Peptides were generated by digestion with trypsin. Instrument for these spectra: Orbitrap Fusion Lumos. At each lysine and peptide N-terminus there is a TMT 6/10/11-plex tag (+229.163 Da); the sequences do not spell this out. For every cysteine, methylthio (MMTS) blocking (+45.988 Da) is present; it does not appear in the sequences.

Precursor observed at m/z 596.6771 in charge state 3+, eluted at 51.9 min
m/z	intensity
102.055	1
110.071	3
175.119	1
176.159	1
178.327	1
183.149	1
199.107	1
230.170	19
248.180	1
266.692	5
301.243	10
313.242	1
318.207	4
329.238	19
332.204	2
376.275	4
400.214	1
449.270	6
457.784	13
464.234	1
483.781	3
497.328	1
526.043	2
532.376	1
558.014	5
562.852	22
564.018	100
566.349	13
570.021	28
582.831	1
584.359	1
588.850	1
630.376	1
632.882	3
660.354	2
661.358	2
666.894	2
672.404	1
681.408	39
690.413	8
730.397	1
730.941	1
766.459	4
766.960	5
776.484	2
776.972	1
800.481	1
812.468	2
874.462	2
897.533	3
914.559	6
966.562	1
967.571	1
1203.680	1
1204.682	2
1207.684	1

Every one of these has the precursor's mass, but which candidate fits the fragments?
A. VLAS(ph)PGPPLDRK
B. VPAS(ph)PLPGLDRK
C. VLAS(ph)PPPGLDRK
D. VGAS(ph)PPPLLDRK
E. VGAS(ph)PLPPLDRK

Final answer: B, VPAS(ph)PLPGLDRK.

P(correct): 99%
Fragment ions: intact tag 230.17 | y2++ 266.69 | a1 301.24 | b1 329.24 | y1 376.28 | y6-NH3++ 449.27 | y6++ 457.78 | b3 497.33 | y2 532.38 | y8++ 562.85 | parent-H3PO4+++ 564.02 | b4-H3PO4 566.35 | y3-NH3 630.38 | y10-H3PO4++ 632.88 | y11-H3PO4++ 681.41 | y11++ 730.40 | b6-H3PO4 776.48 | y5-NH3 800.48 | b6 874.46 | y6-NH3 897.53 | y6 914.56